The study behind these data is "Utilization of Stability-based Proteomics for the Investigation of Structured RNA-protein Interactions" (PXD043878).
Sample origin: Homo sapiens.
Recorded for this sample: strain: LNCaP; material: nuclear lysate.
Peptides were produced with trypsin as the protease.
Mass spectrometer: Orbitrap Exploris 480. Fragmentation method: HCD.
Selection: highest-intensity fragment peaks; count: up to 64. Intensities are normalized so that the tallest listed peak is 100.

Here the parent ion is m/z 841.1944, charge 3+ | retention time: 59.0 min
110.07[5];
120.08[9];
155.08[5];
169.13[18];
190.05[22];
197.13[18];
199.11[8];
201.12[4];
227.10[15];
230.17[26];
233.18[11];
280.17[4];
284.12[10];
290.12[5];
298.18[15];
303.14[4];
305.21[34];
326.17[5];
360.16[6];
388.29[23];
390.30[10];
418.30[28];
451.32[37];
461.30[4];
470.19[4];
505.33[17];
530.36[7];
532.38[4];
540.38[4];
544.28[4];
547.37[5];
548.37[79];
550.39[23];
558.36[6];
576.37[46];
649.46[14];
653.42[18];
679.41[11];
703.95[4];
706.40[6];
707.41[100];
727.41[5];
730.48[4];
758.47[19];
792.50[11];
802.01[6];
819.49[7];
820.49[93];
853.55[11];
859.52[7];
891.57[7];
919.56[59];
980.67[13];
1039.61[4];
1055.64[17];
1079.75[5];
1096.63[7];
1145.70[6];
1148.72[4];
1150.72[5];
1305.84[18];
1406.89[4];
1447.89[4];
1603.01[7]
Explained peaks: {"y1": 451.32, "y2": 548.37, "y3": 980.67, "y4": 1079.75, "y4^2+": 540.38, "y6": 1305.84, "y6^2+": 653.42, "y7": 1406.89, "y7^2+": 703.95, "y9": 1603.01, "y9^2+": 802.01, "b1": 418.30, "b2": 505.33, "b3": 576.37, "b4": 707.41, "b5": 820.49, "b6": 919.56, "y2-H2O": 530.36, "b3-H2O": 558.36, "a1": 390.30, "a4": 679.41, "a5": 792.50, "a6": 891.57, "internal-VP-CO": 169.13, "internal-VP": 197.13, "internal-TP": 199.11, "internal-VT": 201.12, "internal-PE": 227.10, "internal-PVT-H2O": 280.17, "internal-SAM": 290.12, "internal-PVT": 298.18, "internal-PEV": 326.17, "internal-VK[TMTpro]": 532.38, "internal-PEVK[TMTpro]": 758.47, "tag ion": 305.21}
Candidate: [TMTpro]-LSAMLVPVTPEVK[TMTpro]PK[TMTpro]
Confidence: firm
Other contenders: none
PTMs: a TMTpro tag on the N-terminus, a TMTpro tag on K13 and a TMTpro tag on K15
Elemental formula: C98[13C]21H204N20[15N]6O29S
Theoretical neutral mass: 2520.5535 Da
Backbone bonds with an ion: 12 of 14
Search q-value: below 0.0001
From protein: High mobility group nucleosome-binding domain-containing protein 5 (HMGN5, P82970)
Position in protein: 23-37